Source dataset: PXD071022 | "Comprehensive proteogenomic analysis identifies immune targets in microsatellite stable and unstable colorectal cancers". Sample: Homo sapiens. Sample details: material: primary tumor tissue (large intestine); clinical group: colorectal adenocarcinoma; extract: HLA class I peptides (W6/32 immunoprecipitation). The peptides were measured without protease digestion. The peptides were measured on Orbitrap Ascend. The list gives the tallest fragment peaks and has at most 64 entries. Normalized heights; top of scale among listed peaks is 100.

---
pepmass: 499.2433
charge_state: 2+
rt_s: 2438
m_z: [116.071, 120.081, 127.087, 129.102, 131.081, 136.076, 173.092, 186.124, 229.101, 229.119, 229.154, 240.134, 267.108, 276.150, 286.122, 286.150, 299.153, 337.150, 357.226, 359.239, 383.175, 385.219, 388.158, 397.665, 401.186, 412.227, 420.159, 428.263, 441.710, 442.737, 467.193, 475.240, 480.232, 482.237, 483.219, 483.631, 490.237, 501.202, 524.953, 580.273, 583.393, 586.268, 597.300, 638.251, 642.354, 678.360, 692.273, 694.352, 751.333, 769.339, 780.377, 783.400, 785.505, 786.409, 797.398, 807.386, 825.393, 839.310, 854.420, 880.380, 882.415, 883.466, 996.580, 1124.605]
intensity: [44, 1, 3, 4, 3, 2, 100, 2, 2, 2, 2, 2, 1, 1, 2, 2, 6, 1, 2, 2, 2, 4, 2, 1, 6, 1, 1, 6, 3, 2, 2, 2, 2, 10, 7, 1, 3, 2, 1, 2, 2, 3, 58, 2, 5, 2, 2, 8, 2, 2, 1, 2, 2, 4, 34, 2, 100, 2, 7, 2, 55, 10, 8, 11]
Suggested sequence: REVDPPMGP
P(correct): 99%
Modifications: none
Molecular formula: C42H68N12O14S
Theoretical neutral mass: 996.4699 Da
Intensity explained: 81%
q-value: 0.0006
Organism: Homo sapiens
Stretches of unproven order: R1-E2, D4-P5
Peak assignments: 825.39 b7; 173.09 y2; 597.30 b5; 882.42 b8; 116.07 y1; 797.40 a7; 482.24 b4-H2O; 694.35 b6; 483.22 b4-NH3; 854.42 a8; 299.15 b5²⁺; 401.19 y4; 385.22 b3; 441.71 b8²⁺; 490.24 p-H2O²⁺; 383.18 y4-H2O; 286.15 b2; 807.39 b7-H2O; 286.12 y3-H2O; 357.23 a3; 229.12 internal EV; 580.27 b5-NH3; 229.10 internal PM